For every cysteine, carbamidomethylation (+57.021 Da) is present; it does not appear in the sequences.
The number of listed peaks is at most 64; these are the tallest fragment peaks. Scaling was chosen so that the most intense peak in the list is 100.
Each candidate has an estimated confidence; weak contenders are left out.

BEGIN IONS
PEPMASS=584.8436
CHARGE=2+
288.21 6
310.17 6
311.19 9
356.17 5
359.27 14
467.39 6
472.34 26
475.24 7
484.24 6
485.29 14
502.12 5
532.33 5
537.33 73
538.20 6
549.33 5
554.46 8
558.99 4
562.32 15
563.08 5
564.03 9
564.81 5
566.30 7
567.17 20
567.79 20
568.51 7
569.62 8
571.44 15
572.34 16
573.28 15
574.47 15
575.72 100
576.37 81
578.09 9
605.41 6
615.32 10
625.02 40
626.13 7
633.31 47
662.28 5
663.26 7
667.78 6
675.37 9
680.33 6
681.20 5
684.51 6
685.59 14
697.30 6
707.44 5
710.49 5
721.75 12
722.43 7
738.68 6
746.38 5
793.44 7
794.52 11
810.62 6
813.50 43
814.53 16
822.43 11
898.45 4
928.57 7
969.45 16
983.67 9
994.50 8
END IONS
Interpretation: ANGIQNVLALR [99%]
Modifications: none | Elemental formula: C50H89N17O15 | Monoisotopic mass: 1167.6724 Da | Error: +0.2 ppm | Explained intensity: 32% | Backbone bonds with an ion: 9 of 10 | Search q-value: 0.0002 | Protein's organism: Ceratopteris richardii
Identified fragments:
mz,ion
575.72,precursor-H2O++
813.50,y(7)
472.34,y(4)
814.53,y(7) iso1
571.44,y(5)
359.27,y(3)
685.59,y(6)
983.67,y(9)
994.50,b(10)
793.44,b(8)-NH3
484.24,b(5)
697.30,b(7)
680.33,b(7)-NH3
288.21,y(2)
810.62,b(8)
549.33,y(10)++
356.17,b(4)

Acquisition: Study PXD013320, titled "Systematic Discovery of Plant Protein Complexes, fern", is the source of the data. The material is from Ceratopteris richardii. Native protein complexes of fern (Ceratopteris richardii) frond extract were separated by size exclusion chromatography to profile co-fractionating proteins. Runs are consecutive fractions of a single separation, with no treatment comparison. Sample details: run type: fraction series; material: frond extract; extract: native extract, size exclusion chromatography. The digesting enzyme was trypsin. Spectra were acquired on Orbitrap Fusion. The fragment scans are low resolution (about ±0.5 m/z).